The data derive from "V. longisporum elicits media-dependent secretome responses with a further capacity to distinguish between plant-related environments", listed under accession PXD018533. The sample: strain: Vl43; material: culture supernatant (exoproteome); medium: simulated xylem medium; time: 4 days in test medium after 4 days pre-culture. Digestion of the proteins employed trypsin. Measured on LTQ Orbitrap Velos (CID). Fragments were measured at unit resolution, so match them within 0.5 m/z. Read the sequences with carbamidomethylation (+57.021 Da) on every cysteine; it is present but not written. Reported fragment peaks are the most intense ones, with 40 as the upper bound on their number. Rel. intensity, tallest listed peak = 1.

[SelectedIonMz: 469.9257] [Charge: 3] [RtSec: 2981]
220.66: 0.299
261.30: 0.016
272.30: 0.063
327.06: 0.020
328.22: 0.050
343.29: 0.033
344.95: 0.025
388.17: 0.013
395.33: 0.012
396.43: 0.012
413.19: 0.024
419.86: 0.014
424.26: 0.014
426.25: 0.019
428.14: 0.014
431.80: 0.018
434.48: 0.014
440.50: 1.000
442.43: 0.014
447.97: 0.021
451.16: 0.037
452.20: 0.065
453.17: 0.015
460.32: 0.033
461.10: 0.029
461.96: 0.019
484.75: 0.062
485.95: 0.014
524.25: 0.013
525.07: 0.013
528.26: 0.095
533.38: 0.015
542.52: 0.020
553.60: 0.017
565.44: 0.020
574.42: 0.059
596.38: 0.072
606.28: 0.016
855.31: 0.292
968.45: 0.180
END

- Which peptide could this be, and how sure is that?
  LFGPLPDDLPAPR
P(correct): 0.99

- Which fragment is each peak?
  - 272.30: y2 +PR
- 343.29: y3 +A
- 440.50: y4 +P
- 220.66: y4^2
- 574.42: y11^2
- 528.26: b5
- 855.31: b8 +PDD
- 968.45: b9 +L
- 484.75: b9^2
- 565.44: y11-H2O^2

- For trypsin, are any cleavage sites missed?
  No site was missed.